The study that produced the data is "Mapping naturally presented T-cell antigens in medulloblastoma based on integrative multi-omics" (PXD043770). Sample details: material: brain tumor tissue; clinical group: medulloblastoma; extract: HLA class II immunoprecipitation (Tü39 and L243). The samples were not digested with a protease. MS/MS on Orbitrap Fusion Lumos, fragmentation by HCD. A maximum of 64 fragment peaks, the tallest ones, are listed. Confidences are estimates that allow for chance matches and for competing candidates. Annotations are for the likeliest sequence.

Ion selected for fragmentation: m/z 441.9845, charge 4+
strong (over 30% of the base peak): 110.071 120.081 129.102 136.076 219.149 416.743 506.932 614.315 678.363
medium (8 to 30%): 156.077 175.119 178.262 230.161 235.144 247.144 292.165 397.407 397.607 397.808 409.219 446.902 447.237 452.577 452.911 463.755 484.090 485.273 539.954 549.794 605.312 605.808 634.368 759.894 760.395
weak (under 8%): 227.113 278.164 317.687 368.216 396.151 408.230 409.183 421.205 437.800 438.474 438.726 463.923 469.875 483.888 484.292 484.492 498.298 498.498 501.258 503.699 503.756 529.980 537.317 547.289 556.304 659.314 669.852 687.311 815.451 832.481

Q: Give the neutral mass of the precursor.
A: Mass (neutral) 1763.909 Da, computed as (m/z − 1.00728) × 4.

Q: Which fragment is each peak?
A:
ion	m/z
y1+	175.119
y3++	230.161
y5++	368.216
y6+	832.481
y6++	416.743
y6+++	278.164
y7++	485.273
y8++	549.794
y9++	614.315
y10++	678.363
y10+++	452.577
y11++	759.894
y11+++	506.932
y12+++	539.954
b2+	247.144
y6-NH3+	815.451
y6-NH3++	408.230
y9-H2O++	605.312
y9-NH3++	605.808
y10-NH3++	669.852
a2+	219.149
internal YK	292.165
internal EEH	396.151
internal YKE	421.205
immonium H	110.071
immonium F	120.081
immonium Y	136.076
y10+++ isotope	452.911
y11++ isotope	760.395

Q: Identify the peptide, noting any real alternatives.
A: FVYKEEHPFEKRR [0.99]

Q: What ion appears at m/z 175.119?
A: The ion at m/z 175.119 is y1+, corresponding to the last residue (R), charge 1+.

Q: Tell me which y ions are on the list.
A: y1, y3, y5, y6, y7, y8, y9, y10, y11 and y12.

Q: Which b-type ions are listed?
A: b2.